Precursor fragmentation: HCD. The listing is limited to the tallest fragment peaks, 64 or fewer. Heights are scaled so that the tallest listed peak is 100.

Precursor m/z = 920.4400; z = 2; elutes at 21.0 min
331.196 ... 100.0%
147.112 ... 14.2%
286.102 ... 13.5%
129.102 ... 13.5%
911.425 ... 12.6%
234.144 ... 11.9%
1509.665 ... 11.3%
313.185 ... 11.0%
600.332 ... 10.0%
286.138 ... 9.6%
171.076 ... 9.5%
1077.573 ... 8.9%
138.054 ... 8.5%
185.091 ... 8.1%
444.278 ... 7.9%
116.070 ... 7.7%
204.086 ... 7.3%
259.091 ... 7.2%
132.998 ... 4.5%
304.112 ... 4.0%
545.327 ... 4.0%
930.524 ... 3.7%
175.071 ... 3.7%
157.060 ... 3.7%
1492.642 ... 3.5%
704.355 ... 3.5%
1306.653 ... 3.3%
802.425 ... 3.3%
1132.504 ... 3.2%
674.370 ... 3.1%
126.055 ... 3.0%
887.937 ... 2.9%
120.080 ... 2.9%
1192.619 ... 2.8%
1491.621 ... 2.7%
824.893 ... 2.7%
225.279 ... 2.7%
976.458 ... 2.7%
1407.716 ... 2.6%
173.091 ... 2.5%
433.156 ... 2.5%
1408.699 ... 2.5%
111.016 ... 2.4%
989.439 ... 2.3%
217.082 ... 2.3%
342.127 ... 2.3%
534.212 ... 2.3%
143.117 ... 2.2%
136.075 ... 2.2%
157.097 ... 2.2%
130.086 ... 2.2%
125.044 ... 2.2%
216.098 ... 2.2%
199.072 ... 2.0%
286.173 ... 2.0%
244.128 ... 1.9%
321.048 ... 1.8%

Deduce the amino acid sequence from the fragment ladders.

A precursor at m/z 920.4400 with charge 2+ means a neutral mass of 1838.865 Da.

y-ion series, C-terminus onward, starting at 19.018 (water plus a proton):
y1 147.112: +128.094 = K
y2 234.144: +87.032 = S
y3 331.196: +97.052 = P
y4 444.278: +113.082 = L/I
y5 545.327: +101.049 = T
y6 674.370: +129.043 = E
y7 802.425: +128.055 = Q
y8 930.524: +128.099 = K
y9 1077.573: +147.049 = F
y10 1192.619: +115.046 = D
y11 1306.653: +114.034 = N
y12 1407.716: +101.063 = T
Remainder from the last y ion to MH+: 432.16 = a gap, not read here

The b-ion series, read from the N-terminus, with a start of 1.007 (one proton):
b2 175.071: +174.064 = a gap consistent with S + S
b3 304.112: +129.041 = E
b4 433.156: +129.044 = E
b? 1509.665: +1076.509 = a gap, not read here
Step from the final b ion to the whole peptide (MH+ - H2O): 312.20 = a gap consistent with R + R

These steps get as far as <174.064>EETNDFKQETLPSK, leaving the gaps open. Any L could be I.

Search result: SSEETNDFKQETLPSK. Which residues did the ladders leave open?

SS weighs 174.064, for the gap of 174.064.
The peptide's calculated mass is 1838.853 Da.

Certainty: 90%
Identified fragments:
- 120.080: Imm-F
- 129.102: y(1)-H2O+
- 130.086: y(1)-NH3+
- 147.112: y(1)+
- 157.060: b(2)-H2O+
- 157.097: int(PS-CO)
- 175.071: b(2)+
- 185.091: int(PS)
- 199.072: int(SE-H2O)
- 216.098: int(TN)
- 217.082: int(SE)
- 234.144: y(2)+
- 259.091: int(EE)
- 286.102: b(3)-H2O+
- 304.112: b(3)+
- 313.185: y(3)-H2O+
- 331.196: y(3)+
- 433.156: b(4)+
- 444.278: y(4)+
- 545.327: y(5)+
- 674.370: y(6)+
- 704.355: y(12)++
- 802.425: y(7)+
- 824.893: y(14)-NH3++
- 911.425: prec-H2O++
- 930.524: y(8)+
- 1077.573: y(9)+
- 1192.619: y(10)+
- 1306.653: y(11)+
- 1407.716: y(12)+
- 1492.642: b(13)-NH3+
- 1509.665: b(13)+